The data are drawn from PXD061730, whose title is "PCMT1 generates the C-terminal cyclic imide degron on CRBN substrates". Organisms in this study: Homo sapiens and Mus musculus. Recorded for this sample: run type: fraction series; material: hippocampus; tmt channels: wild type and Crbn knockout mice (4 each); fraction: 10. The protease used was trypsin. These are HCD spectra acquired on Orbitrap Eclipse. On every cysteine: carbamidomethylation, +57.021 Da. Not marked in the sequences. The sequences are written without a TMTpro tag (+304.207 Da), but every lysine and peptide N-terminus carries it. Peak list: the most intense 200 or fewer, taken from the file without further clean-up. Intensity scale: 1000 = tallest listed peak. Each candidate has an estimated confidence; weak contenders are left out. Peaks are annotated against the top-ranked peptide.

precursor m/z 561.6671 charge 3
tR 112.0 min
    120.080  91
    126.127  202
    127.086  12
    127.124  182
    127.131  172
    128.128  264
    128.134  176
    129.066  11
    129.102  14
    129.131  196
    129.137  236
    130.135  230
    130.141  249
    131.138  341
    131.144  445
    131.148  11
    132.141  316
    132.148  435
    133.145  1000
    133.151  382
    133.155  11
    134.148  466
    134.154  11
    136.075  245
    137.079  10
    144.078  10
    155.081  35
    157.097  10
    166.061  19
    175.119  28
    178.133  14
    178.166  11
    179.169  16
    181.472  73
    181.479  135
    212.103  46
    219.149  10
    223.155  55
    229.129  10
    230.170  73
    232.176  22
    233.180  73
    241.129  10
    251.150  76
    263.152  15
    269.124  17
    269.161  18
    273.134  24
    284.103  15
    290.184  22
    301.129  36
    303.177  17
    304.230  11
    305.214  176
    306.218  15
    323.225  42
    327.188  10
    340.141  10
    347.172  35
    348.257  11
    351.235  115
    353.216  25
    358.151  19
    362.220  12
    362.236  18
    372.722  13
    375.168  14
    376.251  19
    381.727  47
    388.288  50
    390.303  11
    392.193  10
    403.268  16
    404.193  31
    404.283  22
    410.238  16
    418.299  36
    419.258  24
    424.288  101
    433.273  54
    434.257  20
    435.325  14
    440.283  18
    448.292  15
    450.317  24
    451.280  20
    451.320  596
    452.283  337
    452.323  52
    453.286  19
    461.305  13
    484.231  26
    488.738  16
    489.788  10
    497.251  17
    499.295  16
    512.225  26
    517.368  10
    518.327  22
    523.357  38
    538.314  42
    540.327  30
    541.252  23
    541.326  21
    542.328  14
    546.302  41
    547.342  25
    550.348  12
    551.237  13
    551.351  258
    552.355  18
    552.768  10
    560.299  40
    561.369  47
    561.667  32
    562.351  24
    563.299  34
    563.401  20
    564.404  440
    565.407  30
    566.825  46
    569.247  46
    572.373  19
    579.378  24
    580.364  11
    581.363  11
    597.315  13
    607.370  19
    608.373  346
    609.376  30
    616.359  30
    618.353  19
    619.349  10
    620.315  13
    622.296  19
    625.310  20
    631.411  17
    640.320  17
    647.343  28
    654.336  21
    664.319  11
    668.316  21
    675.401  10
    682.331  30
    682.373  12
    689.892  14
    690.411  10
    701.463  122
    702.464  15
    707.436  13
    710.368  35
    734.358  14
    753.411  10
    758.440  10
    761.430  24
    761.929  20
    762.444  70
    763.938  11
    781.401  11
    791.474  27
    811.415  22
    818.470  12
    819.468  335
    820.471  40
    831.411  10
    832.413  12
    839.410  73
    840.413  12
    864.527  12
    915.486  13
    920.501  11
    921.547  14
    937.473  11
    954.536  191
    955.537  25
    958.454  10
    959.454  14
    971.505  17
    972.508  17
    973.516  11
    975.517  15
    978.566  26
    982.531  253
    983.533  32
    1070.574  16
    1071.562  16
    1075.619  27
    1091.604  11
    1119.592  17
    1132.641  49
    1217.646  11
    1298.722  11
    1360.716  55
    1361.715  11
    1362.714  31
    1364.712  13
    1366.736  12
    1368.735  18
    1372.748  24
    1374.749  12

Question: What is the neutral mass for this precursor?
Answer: The calculation (m/z − 1.00728) × 3 returns 1681.979 Da.

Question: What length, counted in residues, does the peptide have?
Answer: It has 10 residues.

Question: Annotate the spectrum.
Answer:
* 451.320 = y1 +K
* 564.404 = y2 +L
* 701.463 = y3 +H
* 351.235 = y3^2+
* 864.527 = y4 +Y
* 921.547 = y5 +G
* 978.566 = y6 +G
* 489.788 = y6^2+
* 1075.619 = y7 +P
* 538.314 = y7^2+
* 1132.641 = y8 +G
* 566.825 = y8^2+
* 616.359 = y9^2+ +V
* 452.283 = b1 +F
* 551.351 = b2 +V
* 608.373 = b3 +G
* 762.444 = b5 +PG
* 819.468 = b6 +G
* 982.531 = b7 +Y
* 1119.592 = b8 +H
* 424.288 = a1
* 523.357 = a2
* 791.474 = a6
* 954.536 = a7
* 561.667 = p^3+
* 127.086 = internal-GP-28
* 129.102 = internal-VG-28
* 155.081 = internal-GP
* 157.097 = internal-VG
* 212.103 = internal-GPG
* 223.155 = internal-HL-28
* 251.150 = internal-HL
* 269.124 = internal-GPGG
* 273.134 = internal-YH-28
* 301.129 = internal-YH
* 358.151 = internal-GYH
* 375.168 = internal-PGGY
* 512.225 = internal-PGGYH
* 625.310 = internal-PGGYHL
* 120.080 = imm F
* 136.075 = imm Y
* 305.214 = tag ion
* 126.127 = reporter
* 127.124 = reporter
* 127.131 = reporter
* 128.128 = reporter
* 128.134 = reporter
* 129.131 = reporter
* 129.137 = reporter
* 130.135 = reporter
* 130.141 = reporter
* 131.138 = reporter
* 131.144 = reporter
* 131.148 = reporter
* 132.141 = reporter
* 132.148 = reporter
* 133.145 = reporter
* 133.151 = reporter
* 133.155 = reporter
* 134.148 = reporter
* 134.154 = reporter
* 137.079 = imm Y 13C
* 306.218 = tag ion 13C
* 452.323 = y1 13C
* 453.286 = b1 13C
* 552.355 = b2 13C
* 565.407 = y2 13C
* 609.376 = b3 13C
* 702.464 = y3 13C
* 820.471 = b6 13C
* 955.537 = a7 13C
* 983.533 = b7 13C

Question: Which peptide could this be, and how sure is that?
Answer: FVGPGGYHLK (99%)

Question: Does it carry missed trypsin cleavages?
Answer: It has none.

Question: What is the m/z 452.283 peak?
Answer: It is b1 at m/z 452.283: the first residue (F), charge 1+.

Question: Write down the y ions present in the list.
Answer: y1, y2, y3, y4, y5, y6, y7, y8 and y9.

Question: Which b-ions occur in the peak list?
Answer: b1, b2, b3, b5, b6, b7 and b8.